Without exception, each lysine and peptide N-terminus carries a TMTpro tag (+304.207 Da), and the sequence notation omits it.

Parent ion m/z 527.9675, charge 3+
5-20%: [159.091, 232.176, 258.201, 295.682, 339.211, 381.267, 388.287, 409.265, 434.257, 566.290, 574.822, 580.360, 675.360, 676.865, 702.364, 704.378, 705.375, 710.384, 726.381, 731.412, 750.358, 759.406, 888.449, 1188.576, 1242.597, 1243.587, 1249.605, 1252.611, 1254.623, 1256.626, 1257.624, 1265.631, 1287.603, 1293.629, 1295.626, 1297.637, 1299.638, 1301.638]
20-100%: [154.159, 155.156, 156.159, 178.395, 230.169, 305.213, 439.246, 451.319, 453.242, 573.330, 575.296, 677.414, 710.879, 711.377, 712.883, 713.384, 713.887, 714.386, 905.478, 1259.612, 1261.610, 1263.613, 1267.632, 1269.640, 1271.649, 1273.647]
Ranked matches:
1. ERWEPEK [high]
Modified residues: only the fixed ones
Theoretical neutral mass: 1580.8808 Da
Matched intensity: 20%
Backbone bonds with an ion: 5 of 6
Species: Saccharomyces cerevisiae
Residues the ladder does not order: W3-E4
Ions assigned:
677.41  y3
453.24  b4²⁺
451.32  y1
905.48  b4
573.33  b2-NH3
305.21  intact tag
566.29  b6²⁺
159.09  W immonium
580.36  y2
339.21  y3²⁺
295.68  b2²⁺
759.41  b3-NH3
888.45  b4-NH3
434.26  b1
574.82  y6²⁺

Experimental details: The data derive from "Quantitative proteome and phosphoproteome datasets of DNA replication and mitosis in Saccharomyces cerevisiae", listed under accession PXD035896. The analysed material came from Saccharomyces cerevisiae. Sample conditions: strain: W303; material: cells; genotype: wild type; medium: YEPD (yeast extract, peptone, glucose); method: TMT isobaric labelling. The enzyme used for digestion was trypsin. Acquired with HCD fragmentation.